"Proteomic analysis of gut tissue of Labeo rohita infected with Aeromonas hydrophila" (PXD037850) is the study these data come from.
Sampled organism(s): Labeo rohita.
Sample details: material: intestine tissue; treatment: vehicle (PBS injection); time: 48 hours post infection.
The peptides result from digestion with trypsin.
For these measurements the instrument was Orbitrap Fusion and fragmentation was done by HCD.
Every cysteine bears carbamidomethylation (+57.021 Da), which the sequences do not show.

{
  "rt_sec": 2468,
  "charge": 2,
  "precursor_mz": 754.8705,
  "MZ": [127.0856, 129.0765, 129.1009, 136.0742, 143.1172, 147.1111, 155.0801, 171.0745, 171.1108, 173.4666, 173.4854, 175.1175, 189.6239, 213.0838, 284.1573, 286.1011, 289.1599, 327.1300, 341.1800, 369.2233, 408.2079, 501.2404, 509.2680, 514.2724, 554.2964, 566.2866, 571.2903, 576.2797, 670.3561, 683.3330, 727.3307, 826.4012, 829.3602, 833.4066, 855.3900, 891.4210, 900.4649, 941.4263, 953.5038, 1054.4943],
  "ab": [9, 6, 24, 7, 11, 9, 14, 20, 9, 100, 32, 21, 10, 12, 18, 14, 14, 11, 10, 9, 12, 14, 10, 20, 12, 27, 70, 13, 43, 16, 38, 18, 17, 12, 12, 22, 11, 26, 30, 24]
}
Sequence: GGPDKLDVPEPDNR, 99%
Calculated mass: 1507.7267 Da | Precursor error: -0.2 ppm | Matched intensity: 19% | Bond coverage: 7 of 13 | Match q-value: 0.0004 | Protein match: Fibronectin (ROHU_018088, A0A498NCX8) | Taxon: Labeo rohita | Measured neutral mass: 1507.726 Da
Ion assignments:
- y1, 175.1175
- y2, 289.1599
- b4, 327.1300
- y4, 501.2404
- b7, 683.3330
- y6, 727.3307
- y7, 826.4012
- y8, 941.4263